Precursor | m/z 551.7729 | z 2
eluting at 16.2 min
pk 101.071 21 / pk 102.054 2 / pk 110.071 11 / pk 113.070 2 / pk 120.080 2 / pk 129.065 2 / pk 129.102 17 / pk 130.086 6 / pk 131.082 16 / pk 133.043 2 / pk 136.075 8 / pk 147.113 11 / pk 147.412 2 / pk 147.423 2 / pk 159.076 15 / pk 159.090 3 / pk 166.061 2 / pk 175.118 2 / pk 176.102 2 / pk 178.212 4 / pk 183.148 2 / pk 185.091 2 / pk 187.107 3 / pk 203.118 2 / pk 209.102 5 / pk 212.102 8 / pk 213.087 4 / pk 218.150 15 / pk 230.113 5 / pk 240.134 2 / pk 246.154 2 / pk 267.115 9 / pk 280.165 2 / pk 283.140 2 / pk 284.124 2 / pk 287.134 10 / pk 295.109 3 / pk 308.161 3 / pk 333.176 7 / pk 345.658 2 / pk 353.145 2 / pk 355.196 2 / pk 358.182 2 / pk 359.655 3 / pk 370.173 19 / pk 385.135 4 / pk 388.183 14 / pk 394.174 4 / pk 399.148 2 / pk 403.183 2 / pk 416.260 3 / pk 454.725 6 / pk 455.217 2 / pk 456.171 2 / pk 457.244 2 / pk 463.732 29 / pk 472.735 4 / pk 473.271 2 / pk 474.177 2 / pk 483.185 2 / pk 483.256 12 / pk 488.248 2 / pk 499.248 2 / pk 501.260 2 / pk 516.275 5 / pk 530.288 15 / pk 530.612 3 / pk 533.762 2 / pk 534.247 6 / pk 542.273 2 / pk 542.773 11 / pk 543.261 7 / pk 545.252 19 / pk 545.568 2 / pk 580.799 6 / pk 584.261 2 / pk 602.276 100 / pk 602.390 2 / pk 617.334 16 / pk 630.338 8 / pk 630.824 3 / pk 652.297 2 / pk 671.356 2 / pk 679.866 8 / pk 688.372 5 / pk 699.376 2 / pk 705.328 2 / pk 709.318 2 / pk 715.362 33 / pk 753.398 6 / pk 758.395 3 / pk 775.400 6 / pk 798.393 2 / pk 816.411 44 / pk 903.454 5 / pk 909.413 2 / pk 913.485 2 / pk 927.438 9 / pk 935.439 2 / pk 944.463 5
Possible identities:
#1 SAQTIGPDDAK (prob. 99%)
PTMs: none; Monoisotopic mass: 1101.5302 Da; Matched intensity: 66%; Backbone bonds with an ion: 8 of 10; Neutral mass: 1101.531 Da; Stretches of unproven order: S1-A2, P7-D8
Peak labels: 602.276 = y6, 816.411 = y8, 715.362 = y7, 463.732 = y9-H2O++, 101.071 = Q immonium, 545.252 = y5, 370.173 = b4-H2O, 129.102 = y1-H2O, 131.082 = a2, 159.076 = b2, 218.150 = y2, 388.183 = b4, 483.256 = b5-H2O, 147.113 = y1, 542.773 = p-H2O++, 287.134 = b3, 927.438 = y9-NH3, 212.102 = int QT-H2O, 543.261 = p-NH3++, 333.176 = y3, 130.086 = y1-NH3, 230.113 = int QT, 944.463 = y9, 385.135 = int GPDD, 472.735 = y9++, 213.087 = int PD, 798.393 = y8-H2O, 185.091 = int PD-CO, 399.148 = int PDDA, 473.271 = a5, 501.260 = b5, 358.182 = y7++, 499.248 = y10-H2O++, 584.261 = y6-H2O

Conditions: The sample: run type: standard; material: synthetic tryptic peptide pool. Mass spectrometer: Orbitrap Fusion ETD. Fragmentation method: HCD. No biological sample was used; the peptides were synthesised.